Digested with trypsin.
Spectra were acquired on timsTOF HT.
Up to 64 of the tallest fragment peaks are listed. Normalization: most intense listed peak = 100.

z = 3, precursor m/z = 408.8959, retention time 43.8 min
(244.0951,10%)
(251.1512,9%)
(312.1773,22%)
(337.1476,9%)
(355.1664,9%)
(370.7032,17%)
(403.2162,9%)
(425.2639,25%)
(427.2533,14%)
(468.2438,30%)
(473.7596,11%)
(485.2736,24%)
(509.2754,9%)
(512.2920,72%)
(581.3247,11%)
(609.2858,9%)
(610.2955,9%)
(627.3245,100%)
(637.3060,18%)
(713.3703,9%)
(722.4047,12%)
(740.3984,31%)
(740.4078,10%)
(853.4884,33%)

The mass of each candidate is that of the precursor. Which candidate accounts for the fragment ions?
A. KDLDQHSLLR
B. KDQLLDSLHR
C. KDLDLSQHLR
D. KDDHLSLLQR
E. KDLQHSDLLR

B: KDQLLDSLHR. b and y ion matches: 0 for A, 10 for B, 1 for C, 0 for D and 3 for E.

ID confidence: 99%
Peak labels: 244.0951 (int(DQ)) | 251.1512 (int(LH)) | 312.1773 (y2) | 355.1664 (b3-NH3) | 370.7032 (y6++) | 403.2162 (precursor-NH3+++) | 425.2639 (y3) | 427.2533 (y7++) | 468.2438 (b4-NH3) | 485.2736 (b4) | 512.2920 (y4) | 581.3247 (b5-NH3) | 610.2955 (y5-NH3) | 627.3245 (y5) | 713.3703 (b6) | 722.4047 (y6-H2O) | 740.4078 (y6) | 853.4884 (y7)